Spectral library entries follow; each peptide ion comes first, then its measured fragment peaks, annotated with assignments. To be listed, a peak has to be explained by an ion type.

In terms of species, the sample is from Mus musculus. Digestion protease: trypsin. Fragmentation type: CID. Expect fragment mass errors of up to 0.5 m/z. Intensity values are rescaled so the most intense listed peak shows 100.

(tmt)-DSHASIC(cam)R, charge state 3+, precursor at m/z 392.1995
<peaks>
285.19 = 56 b3++
320.72 = 30 b4++
345.24 = 36 b1
364.25 = 13 b5++
386.30 = 100 precursor-H2O+++
415.81 = 58 y7++
432.16 = 5 b2
448.20 = 11 y3
535.18 = 37 y4
536.27 = 7 y4 13C
569.19 = 9 b3
606.21 = 32 y5
607.24 = 4 y5 13C
</peaks>
Confidence: 0.99

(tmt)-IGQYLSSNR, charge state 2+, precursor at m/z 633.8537
<peaks>
272.14 = 4 y2-NH3
315.21 = 8 a1
343.22 = 18 b1
359.16 = 3 y3-NH3
376.16 = 9 y3
400.21 = 5 b2
463.18 = 11 y4
528.19 = 14 b3
624.99 = 100 precursor-H2O++
691.36 = 26 b4
739.27 = 10 y6
804.32 = 29 b5
891.30 = 17 b6
924.23 = 51 y8
925.26 = 8 y8 13C
960.32 = 3 b7-H2O
978.27 = 6 b7
1092.56 = 19 b8
</peaks>
Confidence: 0.99

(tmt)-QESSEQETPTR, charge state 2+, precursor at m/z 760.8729
<peaks>
356.16 = 11 y3-NH3
358.17 = 17 b1
373.19 = 10 y3
459.36 = 6 a2
474.20 = 69 y4
475.14 = 6 y4 13C
487.30 = 35 b2
574.40 = 13 b3
603.18 = 3 y5
644.06 = 4 b4-NH3
661.16 = 9 b4
731.15 = 52 y6
732.22 = 5 y6 13C
751.90 = 100 precursor-H2O++
790.26 = 42 b5
791.11 = 4 b5 13C
860.46 = 3 y7
918.17 = 13 b6
947.23 = 7 y8
1016.35 = 3 y9-H2O
1034.34 = 39 y9
1035.40 = 6 y9 13C
1047.37 = 76 b7
1048.42 = 9 b7 13C
1120.34 = 3 a8
1130.32 = 8 b8-H2O
1148.55 = 48 b8
1163.40 = 22 y10
1164.47 = 7 y10 13C
1328.51 = 2 b10-H2O
1346.38 = 4 b10
</peaks>
Confidence: 0.99

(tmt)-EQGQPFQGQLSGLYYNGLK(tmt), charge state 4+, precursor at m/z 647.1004
<peaks>
376.16 = 89 y1
377.26 = 12 y1 13C
522.85 = 18 b7++
546.42 = 23 y3
578.83 = 16 y8++
622.75 = 20 y9++
671.86 = 100 b10++
678.77 = 9 y10++
715.26 = 28 b11++
771.18 = 21 y12++
800.28 = 15 b13++
835.19 = 19 y13++
881.87 = 28 b14++
</peaks>
Confidence: 0.99